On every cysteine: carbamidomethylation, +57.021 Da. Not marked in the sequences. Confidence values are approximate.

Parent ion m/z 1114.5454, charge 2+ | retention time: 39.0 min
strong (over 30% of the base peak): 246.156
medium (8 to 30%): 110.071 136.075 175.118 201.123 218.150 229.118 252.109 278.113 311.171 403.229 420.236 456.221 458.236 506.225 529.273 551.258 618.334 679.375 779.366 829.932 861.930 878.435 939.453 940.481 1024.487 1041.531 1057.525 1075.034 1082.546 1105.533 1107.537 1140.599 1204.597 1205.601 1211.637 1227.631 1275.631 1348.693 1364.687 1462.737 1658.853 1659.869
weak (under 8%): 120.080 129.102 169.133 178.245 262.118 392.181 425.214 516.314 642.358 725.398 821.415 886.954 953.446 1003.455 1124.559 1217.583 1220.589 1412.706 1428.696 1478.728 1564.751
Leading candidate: DIFNPVNHAVTSQM[Dioxidation]IAPDAR
How sure: fairly confident
Bonds covered: 9 of 19 | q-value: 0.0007 | Residues the ladder does not order: D1-I2, F3-P5, V6-N7, H8-A9, V10-M14, P17-D18
Assigned peaks: y1 (175.118) | y2 (246.156) | y4 (458.236) | y5 (529.273) | y6 (642.358) | y11 (1220.589) | y13 (1428.696) | y15(2+) (821.415) | b2 (229.118) | y9-NH3 (1003.455) | a2 (201.123) | prec-H2O(2+) (1105.533) | int(NPV) (311.171) | int(NPVN) (425.214) | int(PVNHAV) (618.334) | imm. H (110.071) | imm. F (120.080)

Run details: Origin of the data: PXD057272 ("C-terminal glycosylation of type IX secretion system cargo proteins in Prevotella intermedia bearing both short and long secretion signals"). The sample originates from Prevotella intermedia ATCC 25611 = DSM 20706. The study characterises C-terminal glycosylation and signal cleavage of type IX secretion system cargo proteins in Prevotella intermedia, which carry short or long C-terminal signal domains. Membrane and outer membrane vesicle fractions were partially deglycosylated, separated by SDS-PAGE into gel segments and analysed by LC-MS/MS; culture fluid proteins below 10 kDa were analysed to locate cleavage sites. Sample details: strain: ATCC 25611; medium: brain-heart infusion and tryptic soy broth with hemin, vitamin K and cysteine; time: 24 h growth. Cleavage enzyme: trypsin. Instrument | Orbitrap Fusion Lumos.